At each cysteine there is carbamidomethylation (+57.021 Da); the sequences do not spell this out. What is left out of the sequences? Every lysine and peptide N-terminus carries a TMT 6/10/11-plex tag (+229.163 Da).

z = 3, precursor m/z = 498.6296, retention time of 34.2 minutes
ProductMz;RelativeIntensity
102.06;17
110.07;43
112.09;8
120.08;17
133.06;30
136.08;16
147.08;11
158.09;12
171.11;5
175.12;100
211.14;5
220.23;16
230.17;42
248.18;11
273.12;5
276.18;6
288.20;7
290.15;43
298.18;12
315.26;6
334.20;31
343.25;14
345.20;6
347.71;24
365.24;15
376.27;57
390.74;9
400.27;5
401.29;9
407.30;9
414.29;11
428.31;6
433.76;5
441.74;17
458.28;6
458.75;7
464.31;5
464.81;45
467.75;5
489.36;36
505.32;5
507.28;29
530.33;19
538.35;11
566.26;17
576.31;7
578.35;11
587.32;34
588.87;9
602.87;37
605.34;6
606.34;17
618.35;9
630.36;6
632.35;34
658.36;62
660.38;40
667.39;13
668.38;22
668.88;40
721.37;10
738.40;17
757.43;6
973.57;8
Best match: ILKDFEDR
Match probability: 99%
Mass error: +1.0 ppm; Backbone bonds with an ion: 6 of 7; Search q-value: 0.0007; Order not shown by the fragments: L2-K3
Matched peaks:
  175.12 y1
  290.15 y2
  566.26 y4
  576.31 y7 2+
  343.25 b1
  407.30 b3 2+
  464.81 b4 2+
  538.35 b5 2+
  602.87 b6 2+
  660.38 b7 2+
  158.09 y1-NH3
  273.12 y2-NH3
  315.26 a1
  102.06 E immonium
  112.09 R-NH3 immonium
  120.08 F immonium
  230.17 whole tag

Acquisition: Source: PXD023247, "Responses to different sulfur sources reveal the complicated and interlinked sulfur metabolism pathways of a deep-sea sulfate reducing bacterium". This one is from Oceanidesulfovibrio marinus. Experimental condition: run type: fraction series; strain: CS1; material: cells. The protease used was trypsin. The peptide ions were fragmented by HCD; the mass spectrometer was Q Exactive Plus.